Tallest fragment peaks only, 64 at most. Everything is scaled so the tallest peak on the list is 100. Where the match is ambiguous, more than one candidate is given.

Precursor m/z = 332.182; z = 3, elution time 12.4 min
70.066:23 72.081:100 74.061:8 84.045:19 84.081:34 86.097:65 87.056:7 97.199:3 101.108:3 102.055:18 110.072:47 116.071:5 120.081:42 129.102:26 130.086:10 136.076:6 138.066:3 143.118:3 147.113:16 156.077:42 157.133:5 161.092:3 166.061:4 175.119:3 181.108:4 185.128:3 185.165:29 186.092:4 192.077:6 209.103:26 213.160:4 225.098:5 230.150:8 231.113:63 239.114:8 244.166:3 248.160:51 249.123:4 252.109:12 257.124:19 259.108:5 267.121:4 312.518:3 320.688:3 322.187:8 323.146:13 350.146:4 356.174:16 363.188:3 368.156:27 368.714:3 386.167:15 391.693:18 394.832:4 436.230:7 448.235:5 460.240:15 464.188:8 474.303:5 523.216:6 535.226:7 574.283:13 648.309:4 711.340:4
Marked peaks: 72.081 (imm(V)), 86.097 (imm(L/I)), 248.160 (y2), 110.072 (imm(H)), 84.081 (imm(K-NH3)), 185.165 (a2), 209.103 (internal-AH), 129.102 (y1-H2O), 70.066 (imm(P)), 391.693 (y7²⁺), 147.113 (y1), 356.174 (y6²⁺), 460.240 (y4), 323.146 (internal-AHN), 574.283 (y5), 252.109 (internal-HN), 130.086 (y1-NH3), 322.187 (internal-IAH), 74.061 (y1²⁺), 464.188 (internal-HNPD), 230.150 (y2-H2O), 436.230 (internal-IAHN), 87.056 (imm(N)), 157.133 (internal-IA-CO), 116.071 (y2-NH3²⁺), 448.235 (y8²⁺), 181.108 (internal-AH-CO), 711.340 (y6), 213.160 (b2), 185.128 (internal-IA), 101.108 (imm(K)), 363.188 (y3)
Likeliest peptide: VIAHNPDTK - 0.99
Chemical formula: C43H71N13O14; Calculated monoisotopic mass: 993.5243 Da; Intensity explained: 63%; Cleavages seen: 8 of 8; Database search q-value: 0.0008; Taxon: Caenorhabditis elegans; Peptide ends: one end was not made by the enzyme; Order not shown by the fragments: none

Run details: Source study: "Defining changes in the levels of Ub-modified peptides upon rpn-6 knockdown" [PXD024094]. Sample species: Caenorhabditis elegans. The sample: material: whole worms; genotype: wild type; time: day 5 of adulthood; extract: diGly (K-ε-GG) peptide enrichment; treatment: vector RNAi (control). Cleaved with trypsin. Data were collected with HCD fragmentation on Q Exactive HF.